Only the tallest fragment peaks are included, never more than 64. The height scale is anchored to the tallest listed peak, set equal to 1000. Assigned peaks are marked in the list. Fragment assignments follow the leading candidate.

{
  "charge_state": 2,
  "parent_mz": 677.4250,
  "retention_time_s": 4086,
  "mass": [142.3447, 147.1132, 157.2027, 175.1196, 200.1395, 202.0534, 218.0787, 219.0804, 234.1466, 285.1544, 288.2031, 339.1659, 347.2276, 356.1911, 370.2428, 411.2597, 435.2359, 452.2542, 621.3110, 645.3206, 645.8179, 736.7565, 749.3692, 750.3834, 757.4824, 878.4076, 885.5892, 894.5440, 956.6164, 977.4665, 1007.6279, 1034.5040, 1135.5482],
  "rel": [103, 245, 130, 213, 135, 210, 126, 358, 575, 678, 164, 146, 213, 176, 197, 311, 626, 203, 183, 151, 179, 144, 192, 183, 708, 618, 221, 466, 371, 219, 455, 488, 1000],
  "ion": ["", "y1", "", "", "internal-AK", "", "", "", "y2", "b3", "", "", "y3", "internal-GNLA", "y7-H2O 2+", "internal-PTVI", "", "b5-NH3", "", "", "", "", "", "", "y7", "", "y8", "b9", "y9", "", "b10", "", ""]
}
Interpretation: LGNLAKPTVIISK
ID confidence: high
Calculated mass: 1352.8391 Da
Matched intensity: 48%
Backbone bonds with an ion: 8 of 12
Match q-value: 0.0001
Taxon: Mus musculus
Observed mass: 1352.835 Da
Order not shown by the fragments: L1-N3, P7-V9

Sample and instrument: Biological source: Mus musculus. The peptides result from digestion with trypsin. Setup: Orbitrap Exploris 480, HCD.